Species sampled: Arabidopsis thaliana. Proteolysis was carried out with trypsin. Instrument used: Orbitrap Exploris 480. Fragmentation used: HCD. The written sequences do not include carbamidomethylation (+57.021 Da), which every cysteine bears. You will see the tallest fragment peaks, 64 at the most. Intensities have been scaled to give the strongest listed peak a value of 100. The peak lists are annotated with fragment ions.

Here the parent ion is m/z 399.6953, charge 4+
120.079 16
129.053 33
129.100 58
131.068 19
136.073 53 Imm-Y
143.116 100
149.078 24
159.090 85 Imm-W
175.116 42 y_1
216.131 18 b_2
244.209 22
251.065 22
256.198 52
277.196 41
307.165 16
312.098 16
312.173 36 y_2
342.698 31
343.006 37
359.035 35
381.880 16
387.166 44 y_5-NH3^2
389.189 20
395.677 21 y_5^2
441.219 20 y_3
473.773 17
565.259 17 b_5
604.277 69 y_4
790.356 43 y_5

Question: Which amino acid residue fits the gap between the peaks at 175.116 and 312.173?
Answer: The distance between the peaks is 137.057, which fits the residue mass of histidine (H), 137.059.

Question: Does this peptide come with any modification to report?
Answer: Modifications to report: none.

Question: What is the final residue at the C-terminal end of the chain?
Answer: That is arginine (R).

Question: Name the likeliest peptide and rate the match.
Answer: SKYDAAGIWYEHR
Conf.: high
Lower-ranked matches: none in contention

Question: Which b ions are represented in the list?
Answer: b2 and b5.

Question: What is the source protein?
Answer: Cytosolic isocitrate dehydrogenase [NADP] (CICDH, Q9SRZ6), residues 237 to 249.

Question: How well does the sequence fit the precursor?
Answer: The calculated m/z is 399.6955, so the error is -0.5 ppm.

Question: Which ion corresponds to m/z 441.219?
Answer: The ion at m/z 441.219 is y_3, corresponding to the last 3 residues (EHR), charge 1+.